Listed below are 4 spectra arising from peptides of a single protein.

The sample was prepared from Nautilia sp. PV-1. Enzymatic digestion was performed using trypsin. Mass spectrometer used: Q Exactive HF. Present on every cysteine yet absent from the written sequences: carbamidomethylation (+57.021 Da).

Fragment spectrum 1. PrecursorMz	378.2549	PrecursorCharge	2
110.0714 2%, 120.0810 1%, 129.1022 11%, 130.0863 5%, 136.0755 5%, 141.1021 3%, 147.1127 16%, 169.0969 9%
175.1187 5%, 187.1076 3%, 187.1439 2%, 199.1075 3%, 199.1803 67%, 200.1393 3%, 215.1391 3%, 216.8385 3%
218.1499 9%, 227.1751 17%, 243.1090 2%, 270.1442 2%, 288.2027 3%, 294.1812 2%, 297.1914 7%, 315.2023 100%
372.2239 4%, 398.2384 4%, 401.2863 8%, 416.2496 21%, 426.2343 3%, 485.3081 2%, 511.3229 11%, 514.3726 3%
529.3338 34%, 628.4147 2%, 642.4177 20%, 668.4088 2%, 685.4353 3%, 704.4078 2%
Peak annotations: y1 (147.1127); y2 (218.1499); y3 (315.2023); y4 (416.2496); y5 (529.3338); y6 (642.4177); b2 (227.1751); y1-H2O (129.1022); y1-NH3 (130.0863); y2-H2O (200.1393); y3-H2O (297.1914); y4-H2O (398.2384); y5-H2O (511.3229); a2 (199.1803); internal PA-CO (141.1021); internal PA (169.0969); internal IT-CO (187.1439); internal TP (199.1075); internal IT (215.1391); internal TPA (270.1442)
What it could be:
1. IIITPAK | secure

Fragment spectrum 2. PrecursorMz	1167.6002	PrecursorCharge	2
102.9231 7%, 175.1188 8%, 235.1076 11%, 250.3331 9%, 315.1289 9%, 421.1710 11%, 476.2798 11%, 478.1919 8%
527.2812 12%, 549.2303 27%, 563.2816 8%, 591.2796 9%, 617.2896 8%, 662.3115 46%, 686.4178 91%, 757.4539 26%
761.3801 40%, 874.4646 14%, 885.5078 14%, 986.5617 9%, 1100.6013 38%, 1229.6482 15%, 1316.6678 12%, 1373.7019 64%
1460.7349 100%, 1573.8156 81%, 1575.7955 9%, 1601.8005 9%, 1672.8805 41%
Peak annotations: y1 (175.1188); y4 (476.2798); y6 (686.4178); y7 (757.4539); y9 (885.5078); y10 (986.5617); y12 (1100.6013); y13 (1229.6482); y14 (1316.6678); y15 (1373.7019); y16 (1460.7349); y17 (1573.8156); y18 (1672.8805); b2 (235.1076); b4 (421.1710); b5 (549.2303); b6 (662.3115); b7 (761.3801); b8 (874.4646); internal ADQ (315.1289); internal YADQ (478.1919)
What it could be:
1. AYADQIVISGSEGGTGAAPITSIR | secure

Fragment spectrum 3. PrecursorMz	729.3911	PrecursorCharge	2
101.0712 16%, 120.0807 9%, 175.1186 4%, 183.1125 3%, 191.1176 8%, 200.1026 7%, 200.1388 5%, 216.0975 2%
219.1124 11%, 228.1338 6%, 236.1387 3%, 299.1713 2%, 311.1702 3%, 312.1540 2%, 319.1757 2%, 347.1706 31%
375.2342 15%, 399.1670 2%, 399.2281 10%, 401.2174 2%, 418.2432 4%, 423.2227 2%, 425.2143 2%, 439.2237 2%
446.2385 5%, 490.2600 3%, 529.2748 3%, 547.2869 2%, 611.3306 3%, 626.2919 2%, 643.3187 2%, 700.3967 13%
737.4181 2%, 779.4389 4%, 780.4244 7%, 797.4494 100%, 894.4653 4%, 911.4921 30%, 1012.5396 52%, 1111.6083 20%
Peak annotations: y1 (175.1186); y3 (375.2342); y4 (490.2600); y6 (700.3967); y7 (797.4494); y7++ (399.2281); y8 (911.4921); y9 (1012.5396); y10 (1111.6083); b2 (219.1124); b3 (347.1706); b4 (446.2385); b5 (547.2869); y7-H2O (779.4389); y7-NH3 (780.4244); y8-NH3 (894.4653); y11-H2O++ (611.3306); b5-H2O (529.2748); b6-H2O (643.3187); a2 (191.1176); a3 (319.1757); a4 (418.2432); internal AQ (200.1026); internal QV-CO (200.1388); internal TN (216.0975); internal QV (228.1338); internal AQV (299.1713); internal PPID (423.2227); Q immonium (101.0712); F immonium (120.0807)
What it could be:
1. FAQVTNPPIDSLR | secure

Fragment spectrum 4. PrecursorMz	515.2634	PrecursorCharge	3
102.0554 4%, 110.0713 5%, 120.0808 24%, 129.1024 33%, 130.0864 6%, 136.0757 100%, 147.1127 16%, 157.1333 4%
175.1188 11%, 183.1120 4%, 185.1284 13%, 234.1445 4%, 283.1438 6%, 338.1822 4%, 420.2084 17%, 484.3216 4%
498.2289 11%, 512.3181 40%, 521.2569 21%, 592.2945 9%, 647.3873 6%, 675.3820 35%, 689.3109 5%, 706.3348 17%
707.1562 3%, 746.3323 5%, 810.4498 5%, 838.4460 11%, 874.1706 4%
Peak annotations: y1 (147.1127); y4 (420.2084); y5 (521.2569); y6 (592.2945); y7 (706.3348); b4 (512.3181); b5 (675.3820); b6 (838.4460); y1-H2O (129.1024); y1-NH3 (130.0864); y7-NH3 (689.3109); a4 (484.3216); a5 (647.3873); a6 (810.4498); E immonium (102.0554); Y immonium (136.0757)
What it could be:
1. RLIEYYNATGSEK | secure

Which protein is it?
glutamate synthase (NADPH) (NAMH_1569, B9L6G9, Nautilia profundicola).

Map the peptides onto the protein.
FAQVTNPPIDSLR (504-516), AYADQIVISGSEGGTGAAPITSIR (1011-1034), IIITPAK (1296-1302), RLIEYYNATGSEK (1413-1425).

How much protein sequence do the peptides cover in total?
4% coverage, from 57 of 1458 residues.